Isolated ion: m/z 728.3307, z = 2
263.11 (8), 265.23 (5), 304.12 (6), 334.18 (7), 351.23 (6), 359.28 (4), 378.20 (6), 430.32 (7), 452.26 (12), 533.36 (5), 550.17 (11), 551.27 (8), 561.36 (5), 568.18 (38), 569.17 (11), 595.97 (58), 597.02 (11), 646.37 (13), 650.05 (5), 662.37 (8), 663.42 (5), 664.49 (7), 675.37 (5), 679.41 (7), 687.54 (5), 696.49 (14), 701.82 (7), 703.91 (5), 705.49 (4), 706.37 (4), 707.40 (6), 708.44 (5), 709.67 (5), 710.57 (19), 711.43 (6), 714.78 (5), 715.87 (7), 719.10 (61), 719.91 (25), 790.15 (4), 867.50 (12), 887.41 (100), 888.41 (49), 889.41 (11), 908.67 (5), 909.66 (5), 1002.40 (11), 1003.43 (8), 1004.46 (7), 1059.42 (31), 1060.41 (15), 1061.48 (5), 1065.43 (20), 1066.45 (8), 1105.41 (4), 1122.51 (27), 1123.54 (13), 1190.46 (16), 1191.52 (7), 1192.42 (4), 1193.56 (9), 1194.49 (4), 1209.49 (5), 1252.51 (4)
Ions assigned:
- 263.11: b2
- 351.23: y3
- 452.26: y4
- 551.27: y5
- 662.37: y6-NH3
- 679.41: y6
- 719.10: prec-H2O++
- 867.50: y8
- 1065.43: y10
- 1066.45: y10 13C
- 1105.41: b11
- 1122.51: y11
- 1123.54: y11 13C
- 1193.56: y12
- 1194.49: y12 13C
- 1252.51: b12
First choice: M(ox)DAGPTGMQVTFGK (confidence 99%)
Mods: oxidation on M1
Molecular formula: C61H98N16O21S2
Share of listed intensity explained: 26%
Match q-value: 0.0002

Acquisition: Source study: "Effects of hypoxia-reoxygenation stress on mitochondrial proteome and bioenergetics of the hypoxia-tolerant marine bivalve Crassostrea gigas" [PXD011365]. Organism of origin: Magallana gigas. Conditions of this sample: material: gill mitochondria; extract: phosphoprotein-enriched mitochondrial proteins. The peptides come from proteins digested with trypsin. Fragment tolerance: 0.5 m/z.